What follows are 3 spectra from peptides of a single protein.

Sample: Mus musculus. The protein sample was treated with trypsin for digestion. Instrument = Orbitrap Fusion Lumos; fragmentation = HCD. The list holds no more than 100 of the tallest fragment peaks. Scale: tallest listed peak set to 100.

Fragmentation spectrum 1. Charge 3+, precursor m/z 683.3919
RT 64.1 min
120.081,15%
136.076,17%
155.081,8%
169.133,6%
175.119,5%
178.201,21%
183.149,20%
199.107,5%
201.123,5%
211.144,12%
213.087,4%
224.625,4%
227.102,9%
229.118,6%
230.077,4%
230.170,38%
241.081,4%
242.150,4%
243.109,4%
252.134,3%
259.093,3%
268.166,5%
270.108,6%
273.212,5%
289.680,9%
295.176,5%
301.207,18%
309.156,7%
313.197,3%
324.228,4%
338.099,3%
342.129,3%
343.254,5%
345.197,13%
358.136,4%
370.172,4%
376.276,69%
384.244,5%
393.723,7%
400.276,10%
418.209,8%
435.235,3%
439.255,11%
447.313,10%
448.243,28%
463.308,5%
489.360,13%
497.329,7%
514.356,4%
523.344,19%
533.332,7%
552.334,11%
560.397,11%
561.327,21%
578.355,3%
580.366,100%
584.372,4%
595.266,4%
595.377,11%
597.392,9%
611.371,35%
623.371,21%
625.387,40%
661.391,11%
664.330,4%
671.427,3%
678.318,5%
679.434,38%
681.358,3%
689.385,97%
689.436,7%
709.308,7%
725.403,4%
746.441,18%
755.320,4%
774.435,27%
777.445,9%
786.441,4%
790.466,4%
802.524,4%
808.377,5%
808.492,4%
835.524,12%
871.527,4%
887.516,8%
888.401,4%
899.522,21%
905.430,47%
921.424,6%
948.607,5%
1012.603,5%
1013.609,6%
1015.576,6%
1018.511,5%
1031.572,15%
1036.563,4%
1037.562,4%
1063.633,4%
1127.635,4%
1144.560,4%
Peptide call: [+229.1629]-AM[+15.9949]LQPLLDNQVGFK[+229.1629]
Estimated probability: 99%
Alternative assignments: none
Assignments: 376.276 [y1+], 523.344 [y2+], 580.366 [y3+], 679.434 [y4+], 1036.563 [y7+], 301.207 [b1+], 448.243 [b2+], 561.327 [b3+], 689.385 [b4+], 786.441 [b5+], 899.522 [b6+], 1012.603 [b7+], 1127.635 [b8+], 790.466 [y5-NH3+], 384.244 [b2-CH4SO+], 497.329 [b3-CH4SO+], 625.387 [b4-CH4SO+], 835.524 [b6-CH4SO+], 948.607 [b7-CH4SO+], 1063.633 [b8-CH4SO+], 273.212 [a1+], 533.332 [a3+], 661.391 [a4+], 871.527 [a6+], 324.228 [internal PLL], 358.136 [internal DNQ], 439.255 [internal PLLD], 681.358 [internal PLLDNQ], 120.081 [imm F], 230.170 [intact tag], 1013.609 [b7+ M+1], 1037.562 [y7+ M+1]

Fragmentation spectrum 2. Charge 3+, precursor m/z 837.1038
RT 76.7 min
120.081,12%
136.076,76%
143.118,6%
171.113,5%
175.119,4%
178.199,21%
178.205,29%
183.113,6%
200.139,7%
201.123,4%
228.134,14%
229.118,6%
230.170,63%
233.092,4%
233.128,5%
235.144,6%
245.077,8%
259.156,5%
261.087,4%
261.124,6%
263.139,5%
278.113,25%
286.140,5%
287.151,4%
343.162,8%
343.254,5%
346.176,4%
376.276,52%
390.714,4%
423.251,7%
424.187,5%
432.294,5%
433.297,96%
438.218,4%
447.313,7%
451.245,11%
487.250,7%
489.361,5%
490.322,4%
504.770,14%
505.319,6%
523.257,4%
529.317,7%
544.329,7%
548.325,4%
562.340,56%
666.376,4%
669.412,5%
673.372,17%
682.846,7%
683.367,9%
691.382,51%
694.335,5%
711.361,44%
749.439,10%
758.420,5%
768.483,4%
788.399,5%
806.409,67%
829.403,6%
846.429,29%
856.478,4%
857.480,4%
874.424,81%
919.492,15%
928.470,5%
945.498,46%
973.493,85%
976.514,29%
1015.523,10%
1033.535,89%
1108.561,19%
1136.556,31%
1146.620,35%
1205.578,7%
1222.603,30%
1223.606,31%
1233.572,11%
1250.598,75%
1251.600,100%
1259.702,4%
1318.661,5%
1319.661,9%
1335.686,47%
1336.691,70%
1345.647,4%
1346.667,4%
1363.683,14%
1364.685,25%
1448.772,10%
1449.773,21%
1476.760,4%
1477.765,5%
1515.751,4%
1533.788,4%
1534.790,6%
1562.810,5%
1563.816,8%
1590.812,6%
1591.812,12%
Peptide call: RFFPYYVYNIIGGLDEEGK[+229.1629]
Estimated probability: 99%
Alternative assignments: none
Assignments: 376.276 [y1+], 433.297 [y2+], 562.340 [y3+], 691.382 [y4+], 806.409 [y5+], 919.492 [y6+], 976.514 [y7+], 1033.535 [y8+], 1146.620 [y9+], 1259.702 [y10+], 451.245 [b3+], 711.361 [b5+], 874.424 [b6+], 973.493 [b7+], 487.250 [b7++], 1136.556 [b8+], 1250.598 [b9+], 1363.683 [b10+], 1476.760 [b11+], 1533.788 [b12+], 1590.812 [b13+], 544.329 [y3-H2O+], 673.372 [y4-H2O+], 788.399 [y5-H2O+], 1015.523 [y8-H2O+], 287.151 [b2-NH3+], 694.335 [b5-NH3+], 1233.572 [b9-NH3+], 1346.667 [b10-NH3+], 423.251 [a3+], 683.367 [a5+], 846.429 [a6+], 945.498 [a7+], 1108.561 [a8+], 1222.603 [a9+], 1335.686 [a10+], 1448.772 [a11+], 1562.810 [a13+], 143.118 [internal IG-CO], 171.113 [internal IG], 200.139 [internal NI-CO], 201.123 [internal LD-CO], 228.134 [internal NI], 229.118 [internal LD], 233.128 [internal PY-CO], 235.144 [internal YV-CO], 245.077 [internal DE], 261.124 [internal PY], 263.139 [internal YV], 278.113 [internal YN], 286.140 [internal GLD], 343.162 [internal GGLD], 424.187 [internal PYY], 523.257 [internal PYYV], 120.081 [imm F], 136.076 [imm Y], 230.170 [intact tag], 1223.606 [a9+ M+1], 1251.600 [b9+ M+1], 1336.691 [a10+ M+1], 1477.765 [b11+ M+1], 1534.790 [b12+ M+1], 1563.816 [a13+ M+1]

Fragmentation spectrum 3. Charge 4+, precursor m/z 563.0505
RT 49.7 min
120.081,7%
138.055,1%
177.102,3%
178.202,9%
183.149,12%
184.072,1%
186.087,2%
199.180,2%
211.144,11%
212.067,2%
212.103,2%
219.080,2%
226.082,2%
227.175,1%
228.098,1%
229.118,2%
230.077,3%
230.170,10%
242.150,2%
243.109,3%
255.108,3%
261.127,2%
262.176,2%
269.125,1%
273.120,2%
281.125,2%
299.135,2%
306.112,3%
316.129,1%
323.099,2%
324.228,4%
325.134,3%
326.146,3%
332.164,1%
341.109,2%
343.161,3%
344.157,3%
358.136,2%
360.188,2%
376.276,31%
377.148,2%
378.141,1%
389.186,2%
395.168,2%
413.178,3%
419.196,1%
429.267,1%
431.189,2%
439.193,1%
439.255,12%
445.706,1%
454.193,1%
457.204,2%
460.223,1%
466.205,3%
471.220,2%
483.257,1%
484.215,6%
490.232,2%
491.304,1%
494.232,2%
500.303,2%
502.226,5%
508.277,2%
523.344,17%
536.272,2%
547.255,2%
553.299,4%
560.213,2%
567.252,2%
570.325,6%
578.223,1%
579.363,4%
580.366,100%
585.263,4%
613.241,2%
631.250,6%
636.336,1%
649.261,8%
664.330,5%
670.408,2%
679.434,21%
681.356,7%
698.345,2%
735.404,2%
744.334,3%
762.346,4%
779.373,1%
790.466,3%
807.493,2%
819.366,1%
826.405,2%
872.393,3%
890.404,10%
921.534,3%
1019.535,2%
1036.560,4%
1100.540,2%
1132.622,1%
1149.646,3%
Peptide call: AGGSASAM[+15.9949]LQPLLDNQVGFK[+229.1629]
Estimated probability: 99%
Alternative assignments: none
Assignments: 376.276 [y1+], 523.344 [y2+], 262.176 [y2++], 580.366 [y3+], 679.434 [y4+], 807.493 [y5+], 921.534 [y6+], 1036.560 [y7+], 1149.646 [y8+], 186.087 [b3+], 273.120 [b4+], 344.157 [b5+], 431.189 [b6+], 502.226 [b7+], 649.261 [b8+], 762.346 [b9+], 890.404 [b10+], 1100.540 [b12+], 790.466 [y5-NH3+], 1019.535 [y7-NH3+], 1132.622 [y8-NH3+], 255.108 [b4-H2O+], 326.146 [b5-H2O+], 413.178 [b6-H2O+], 484.215 [b7-H2O+], 585.263 [b8-CH4SO+], 631.250 [b8-H2O+], 698.345 [b9-CH4SO+], 744.334 [b9-H2O+], 826.405 [b10-CH4SO+], 872.393 [b10-H2O+], 183.149 [internal PL-CO], 199.180 [internal LL-CO], 211.144 [internal PL], 219.080 [internal AM[+15.9949]], 227.175 [internal LL], 229.118 [internal LD], 230.077 [internal DN], 242.150 [internal LQ], 243.109 [internal NQ], 261.127 [internal M[+15.9949]L], 306.112 [internal SAM[+15.9949]], 324.228 [internal PLL], 332.164 [internal AM[+15.9949]L], 343.161 [internal LDN], 358.136 [internal DNQ], 377.148 [internal ASAM[+15.9949]], 389.186 [internal M[+15.9949]LQ], 419.196 [internal SAM[+15.9949]L], 439.255 [internal PLLD], 457.204 [internal DNQV], 460.223 [internal AM[+15.9949]LQ], 471.220 [internal LDNQ], 553.299 [internal PLLDN], 681.356 [internal PLLDNQ], 120.081 [imm F], 230.170 [intact tag]

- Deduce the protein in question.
  Proteasome subunit beta type-1 (Psmb1, O09061).

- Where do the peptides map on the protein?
  RFFPYYVYNIIGGLDEEGK (127-145), AGGSASAMLQPLLDNQVGFK (164-183), AMLQPLLDNQVGFK (170-183).

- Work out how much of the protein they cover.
  They cover 39 of 240 residues (16%).